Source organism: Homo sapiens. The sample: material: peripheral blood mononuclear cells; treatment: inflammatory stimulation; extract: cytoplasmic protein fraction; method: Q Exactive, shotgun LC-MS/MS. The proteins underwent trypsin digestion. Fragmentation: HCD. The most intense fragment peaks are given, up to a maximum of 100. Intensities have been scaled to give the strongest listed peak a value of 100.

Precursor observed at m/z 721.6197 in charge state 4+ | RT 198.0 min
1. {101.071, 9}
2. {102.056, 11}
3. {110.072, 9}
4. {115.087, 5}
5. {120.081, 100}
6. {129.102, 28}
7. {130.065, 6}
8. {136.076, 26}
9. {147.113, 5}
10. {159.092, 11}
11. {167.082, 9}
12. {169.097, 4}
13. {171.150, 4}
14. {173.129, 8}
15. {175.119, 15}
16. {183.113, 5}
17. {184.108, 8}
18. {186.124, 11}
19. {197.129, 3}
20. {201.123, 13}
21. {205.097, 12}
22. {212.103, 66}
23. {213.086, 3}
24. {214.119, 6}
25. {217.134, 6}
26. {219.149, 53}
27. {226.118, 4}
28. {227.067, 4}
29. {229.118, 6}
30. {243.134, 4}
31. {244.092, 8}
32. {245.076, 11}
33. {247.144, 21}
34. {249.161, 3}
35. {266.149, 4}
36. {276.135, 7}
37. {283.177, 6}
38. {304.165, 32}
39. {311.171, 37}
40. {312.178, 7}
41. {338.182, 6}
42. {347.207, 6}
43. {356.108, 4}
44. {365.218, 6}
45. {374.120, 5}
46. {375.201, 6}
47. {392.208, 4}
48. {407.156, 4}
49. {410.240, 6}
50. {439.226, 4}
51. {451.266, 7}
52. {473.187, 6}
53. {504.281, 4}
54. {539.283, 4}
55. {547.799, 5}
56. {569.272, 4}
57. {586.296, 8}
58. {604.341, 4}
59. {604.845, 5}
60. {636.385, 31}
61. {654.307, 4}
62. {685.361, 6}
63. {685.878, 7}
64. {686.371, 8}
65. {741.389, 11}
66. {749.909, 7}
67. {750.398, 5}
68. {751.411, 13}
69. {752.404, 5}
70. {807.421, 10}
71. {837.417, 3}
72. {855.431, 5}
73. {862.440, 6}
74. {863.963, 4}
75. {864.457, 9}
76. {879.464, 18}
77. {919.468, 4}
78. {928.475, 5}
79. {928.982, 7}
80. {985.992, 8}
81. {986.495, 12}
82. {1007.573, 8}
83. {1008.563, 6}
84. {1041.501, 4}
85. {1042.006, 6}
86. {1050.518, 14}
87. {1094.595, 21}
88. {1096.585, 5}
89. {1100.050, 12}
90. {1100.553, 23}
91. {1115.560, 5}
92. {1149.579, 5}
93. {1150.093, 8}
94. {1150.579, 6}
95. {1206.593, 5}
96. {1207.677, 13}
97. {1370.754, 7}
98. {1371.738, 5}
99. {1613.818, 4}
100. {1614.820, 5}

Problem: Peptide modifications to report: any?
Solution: No reportable modification.

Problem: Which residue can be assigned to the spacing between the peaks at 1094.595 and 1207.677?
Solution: That is a gap of 113.082, so it matches leucine or isoleucine (L/I) (residue mass 113.084).

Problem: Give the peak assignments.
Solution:
mz,ion
175.119,y(1) +R
338.182,y(2) +Y
451.266,y(3) +I
636.385,y(5) +GK
751.411,y(6) +D
879.464,y(7) +Q
1007.573,y(8) +K
504.281,y(8) 2+
1094.595,y(9) +S
547.799,y(9) 2+
1207.677,y(10) +L
604.341,y(10) 2+
1370.754,y(11) +Y
685.878,y(11) 2+
749.909,y(12) 2+ +Q
1613.818,y(13) +D
807.421,y(13) 2+
863.963,y(14) 2+ +I
928.475,y(15) 2+ +E
985.992,y(16) 2+ +D
1050.518,y(17) 2+ +E
1100.050,y(18) 2+ +V
1149.579,y(19) 2+ +V
1206.593,y(20) 2+ +N
247.144,b(2) +VF
304.165,b(3) +G
375.201,b(4) +A
586.296,b(6) +PN
685.361,b(7) +V
862.440,y(7)-NH3
539.283,y(9)-NH3 2+
741.389,y(12)-NH3 2+
855.431,y(14)-NH3 2+
919.468,y(15)-H2O 2+
1041.501,y(17)-H2O 2+
1042.006,y(17)-NH3 2+
569.272,b(6)-NH3
219.149,a(2)
347.207,a(4)
169.097,internal AP
173.129,internal LS-CO
183.113,internal LS-H2O
184.108,internal PN-CO
186.124,internal GK
201.123,internal LS
205.097,internal FG
212.103,internal PN
214.119,internal NV
226.118,internal GAP
227.067,internal ED-H2O
229.118,internal VE
243.134,internal EI
244.092,internal DQ
245.076,internal ED
276.135,internal FGA
311.171,internal PNV
356.108,internal EDE-H2O
374.120,internal EDE
407.156,internal DQY
410.240,internal PNVV
473.187,internal VEDE
654.307,internal PNVVED
101.071,imm(Q)
102.056,imm(E)
120.081,imm(F)
136.076,imm(Y)
604.845,y(10) 2+ isotope
928.982,y(15) 2+ isotope
986.495,y(16) 2+ isotope
1100.553,y(18) 2+ isotope
1614.820,y(13) isotope

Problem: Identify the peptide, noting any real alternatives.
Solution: {"VFGAPNVVEDEIDQYLSKQDGKIYR": "confident, 99%"}

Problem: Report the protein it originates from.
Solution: Nuclear protein localization protein 4 homolog (NPLOC4, Q8TAT6), residues 99 to 123.

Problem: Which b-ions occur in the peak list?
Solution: b2, b3, b4, b6 and b7.

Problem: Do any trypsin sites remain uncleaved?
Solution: The missed-cleavage count is 2, with no cut after K18 and K22.

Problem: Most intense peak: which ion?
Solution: The peak at m/z 120.081 is imm(F): the immonium ion of phenylalanine.